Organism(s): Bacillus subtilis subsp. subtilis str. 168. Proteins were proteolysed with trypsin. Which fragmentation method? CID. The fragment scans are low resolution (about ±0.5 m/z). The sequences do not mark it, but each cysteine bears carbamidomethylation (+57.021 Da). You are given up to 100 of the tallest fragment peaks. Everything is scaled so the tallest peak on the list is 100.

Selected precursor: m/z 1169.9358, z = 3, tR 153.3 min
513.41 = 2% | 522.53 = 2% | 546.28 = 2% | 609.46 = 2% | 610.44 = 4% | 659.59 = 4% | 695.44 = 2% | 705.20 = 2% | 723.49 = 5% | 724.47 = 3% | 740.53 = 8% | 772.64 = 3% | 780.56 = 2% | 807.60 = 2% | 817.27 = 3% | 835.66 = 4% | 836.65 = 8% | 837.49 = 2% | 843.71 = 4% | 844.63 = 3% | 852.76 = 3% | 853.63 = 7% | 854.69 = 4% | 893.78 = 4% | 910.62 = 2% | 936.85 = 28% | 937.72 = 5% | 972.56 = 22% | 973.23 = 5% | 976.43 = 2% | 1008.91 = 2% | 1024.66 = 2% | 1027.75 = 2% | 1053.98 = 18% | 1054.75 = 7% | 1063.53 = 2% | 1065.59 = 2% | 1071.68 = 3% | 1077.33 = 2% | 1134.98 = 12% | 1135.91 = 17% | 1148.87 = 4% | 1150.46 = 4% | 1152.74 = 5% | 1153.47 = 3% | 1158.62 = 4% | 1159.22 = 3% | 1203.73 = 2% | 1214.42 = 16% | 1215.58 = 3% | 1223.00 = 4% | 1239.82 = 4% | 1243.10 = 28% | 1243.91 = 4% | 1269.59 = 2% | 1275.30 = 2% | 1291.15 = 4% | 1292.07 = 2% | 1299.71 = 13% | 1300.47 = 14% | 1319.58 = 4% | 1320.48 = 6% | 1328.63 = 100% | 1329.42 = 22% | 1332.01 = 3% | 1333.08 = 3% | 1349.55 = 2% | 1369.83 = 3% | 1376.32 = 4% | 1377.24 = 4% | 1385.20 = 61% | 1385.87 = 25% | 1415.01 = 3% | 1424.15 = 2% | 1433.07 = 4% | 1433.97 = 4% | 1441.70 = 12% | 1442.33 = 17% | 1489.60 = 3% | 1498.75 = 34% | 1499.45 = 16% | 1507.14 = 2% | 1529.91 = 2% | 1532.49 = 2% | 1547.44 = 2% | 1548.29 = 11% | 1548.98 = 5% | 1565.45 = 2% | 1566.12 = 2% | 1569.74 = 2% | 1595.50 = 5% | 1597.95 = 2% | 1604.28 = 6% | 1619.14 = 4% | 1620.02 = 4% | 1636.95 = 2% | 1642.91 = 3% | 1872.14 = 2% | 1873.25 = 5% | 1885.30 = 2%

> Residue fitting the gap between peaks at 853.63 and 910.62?
Observed difference: 56.99. Matching residue: glycine (G). Residue mass: 57.02.

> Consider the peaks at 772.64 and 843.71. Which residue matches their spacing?
Between the peaks lies a gap of 71.07, matching alanine (A), for which the residue mass is 71.04.

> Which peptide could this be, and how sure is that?
GGGEIVNLLGNGSAYYAPAASLTEMVEAILKDQR
Posterior probability: 99%

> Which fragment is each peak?
546.28 y(4); 659.59 y(5); 772.64 y(6); 843.71 y(7); 972.56 y(8); 1071.68 y(9); 1872.14 y(17); 936.85 y(17)++; 1053.98 y(19)++; 1134.98 y(20)++; 1214.42 y(22)++; 1243.10 y(23)++; 1299.71 y(24)++; 1328.63 y(25)++; 1441.70 y(27)++; 1498.75 y(28)++; 1548.29 y(29)++; 513.41 b(6); 740.53 b(8); 853.63 b(9); 910.62 b(10); 1024.66 b(11); 1239.82 b(14); 1636.95 b(17); 609.46 b(7)-H2O; 723.49 b(8)-NH3; 835.66 b(9)-H2O; 836.65 b(9)-NH3; 1385.87 b(15)-NH3; 724.47 b(8)-NH3 iso1; 837.49 b(9)-NH3 iso1; 854.69 b(9) iso1

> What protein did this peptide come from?
Malate dehydrogenase (mdh, P49814), residues 217 to 250.